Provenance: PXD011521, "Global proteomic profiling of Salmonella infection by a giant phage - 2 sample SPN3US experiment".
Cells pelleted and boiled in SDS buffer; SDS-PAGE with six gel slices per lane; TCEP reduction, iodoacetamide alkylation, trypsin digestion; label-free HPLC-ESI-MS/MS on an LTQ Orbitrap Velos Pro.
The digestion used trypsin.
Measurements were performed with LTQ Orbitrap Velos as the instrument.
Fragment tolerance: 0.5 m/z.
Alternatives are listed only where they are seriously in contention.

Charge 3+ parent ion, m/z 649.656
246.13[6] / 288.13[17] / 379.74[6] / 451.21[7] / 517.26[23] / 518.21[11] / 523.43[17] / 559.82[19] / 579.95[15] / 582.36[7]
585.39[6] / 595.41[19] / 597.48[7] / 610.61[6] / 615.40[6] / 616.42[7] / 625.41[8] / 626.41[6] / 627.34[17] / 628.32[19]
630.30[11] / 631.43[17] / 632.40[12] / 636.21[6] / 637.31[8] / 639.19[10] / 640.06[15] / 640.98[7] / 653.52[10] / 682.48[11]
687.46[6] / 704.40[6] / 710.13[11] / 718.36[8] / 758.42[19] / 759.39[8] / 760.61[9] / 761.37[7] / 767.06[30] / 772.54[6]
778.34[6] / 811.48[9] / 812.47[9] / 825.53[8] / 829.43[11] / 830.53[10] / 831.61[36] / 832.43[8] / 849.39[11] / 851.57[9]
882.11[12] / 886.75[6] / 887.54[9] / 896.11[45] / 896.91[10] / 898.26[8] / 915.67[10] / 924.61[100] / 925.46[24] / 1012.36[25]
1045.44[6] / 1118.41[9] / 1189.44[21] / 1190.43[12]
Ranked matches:
#1 ALLEFDDQDAALQNDIR	0.90
Modifications: none | Elemental formula: C83H131N23O31 | Share of listed intensity explained: 29% | Backbone bonds with an ion: 9 of 16 | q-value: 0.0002 | Order taken from the database: A1-L2, E4-F5, D7-D9, L12-Q13, N14-D15, I16-R17
Explained peaks: {"288.13": "y2", "379.74": "y6++", "451.21": "y8++", "517.26": "y4", "559.82": "b10++", "595.41": "b11++", "627.34": "y5-H2O", "628.32": "y5-NH3", "630.30": "y11++", "687.46": "y12++", "758.42": "y6", "759.39": "y6 isotope", "811.48": "y7-H2O", "825.53": "y14++", "829.43": "y7", "882.11": "y15++", "1118.41": "b10", "1189.44": "b11", "1190.43": "b11 isotope"}